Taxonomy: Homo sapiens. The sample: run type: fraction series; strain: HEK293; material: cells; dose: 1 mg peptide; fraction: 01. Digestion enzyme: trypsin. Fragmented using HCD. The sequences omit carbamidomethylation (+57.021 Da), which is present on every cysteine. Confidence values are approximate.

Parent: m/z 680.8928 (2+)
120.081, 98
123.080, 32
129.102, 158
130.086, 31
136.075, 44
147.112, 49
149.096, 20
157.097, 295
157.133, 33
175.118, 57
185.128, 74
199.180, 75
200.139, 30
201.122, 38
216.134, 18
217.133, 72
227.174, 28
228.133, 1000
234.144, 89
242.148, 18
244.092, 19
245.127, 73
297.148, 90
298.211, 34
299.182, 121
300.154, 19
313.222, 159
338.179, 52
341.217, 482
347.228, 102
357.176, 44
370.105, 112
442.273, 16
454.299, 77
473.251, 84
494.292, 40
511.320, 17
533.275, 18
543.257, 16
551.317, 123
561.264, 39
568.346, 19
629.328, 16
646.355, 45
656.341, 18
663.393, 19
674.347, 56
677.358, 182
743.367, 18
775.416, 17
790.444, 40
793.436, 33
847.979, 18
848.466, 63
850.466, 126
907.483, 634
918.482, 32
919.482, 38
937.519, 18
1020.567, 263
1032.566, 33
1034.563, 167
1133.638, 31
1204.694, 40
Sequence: [Carbamyl]-LALIGGLEGFLSK (99%)
Monoisotopic mass: 1359.7762 Da; Bond coverage: 11 of 12; From protein: Pentatricopeptide repeat-containing protein 1, mitochondrial (PTCD1, O75127); Species: Homo sapiens; Neutral mass: 1359.771 Da
Fragment ions:
- immonium F, 120.08
- a1, 129.10
- y1-17, 130.09
- y1, 147.11
- b1, 157.10
- AL-28 internal, 157.13
- AL internal, 185.13
- LI-28 internal, 199.18
- a2, 200.14
- LS internal, 201.12
- y2-18, 216.13
- LI internal, 227.17
- b2, 228.13
- y2, 234.14
- ALI internal, 298.21
- GLE internal, 300.15
- a3, 313.22
- b3, 341.22
- y3, 347.23
- GGLE internal, 357.18
- b4, 454.30
- y4, 494.29
- b5, 511.32
- y5, 551.32
- b6, 568.35
- y7, 793.44
- y8, 850.47
- y9, 907.48
- y10, 1020.57
- y12, 1204.69